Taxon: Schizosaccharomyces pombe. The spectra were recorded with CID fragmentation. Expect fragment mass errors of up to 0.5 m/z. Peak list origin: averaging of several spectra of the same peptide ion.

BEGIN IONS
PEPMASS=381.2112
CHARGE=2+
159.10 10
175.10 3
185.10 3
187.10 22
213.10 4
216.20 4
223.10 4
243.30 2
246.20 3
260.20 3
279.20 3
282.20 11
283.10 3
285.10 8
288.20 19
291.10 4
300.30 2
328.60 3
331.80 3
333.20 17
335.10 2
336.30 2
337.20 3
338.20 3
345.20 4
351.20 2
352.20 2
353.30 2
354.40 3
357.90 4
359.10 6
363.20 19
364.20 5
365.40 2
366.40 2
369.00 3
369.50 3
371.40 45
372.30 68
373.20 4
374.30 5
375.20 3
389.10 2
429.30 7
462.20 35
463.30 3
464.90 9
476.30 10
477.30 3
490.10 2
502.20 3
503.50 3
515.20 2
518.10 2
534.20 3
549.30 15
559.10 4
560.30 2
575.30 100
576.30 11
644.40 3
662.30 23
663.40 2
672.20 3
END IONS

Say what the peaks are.
- y1, 175.10
- y2, 246.20
- y3, 333.20
- y4, 462.20
- y5, 575.30
- y5++, 288.20
- y6, 662.30
- b2, 187.10
- b4, 429.30
- y6-H2O, 644.40
- b3-H2O, 282.20
- a2, 159.10
- precursor-H2O++, 372.30
- y4 13C, 463.30
- y5 13C, 576.30
- y6 13C, 663.40

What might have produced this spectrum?
VSLESAR
Estimated probability: 0.99

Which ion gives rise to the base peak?
m/z: 575.30 | Ion: y5 | Description: the last 5 residues (LESAR), charge 1+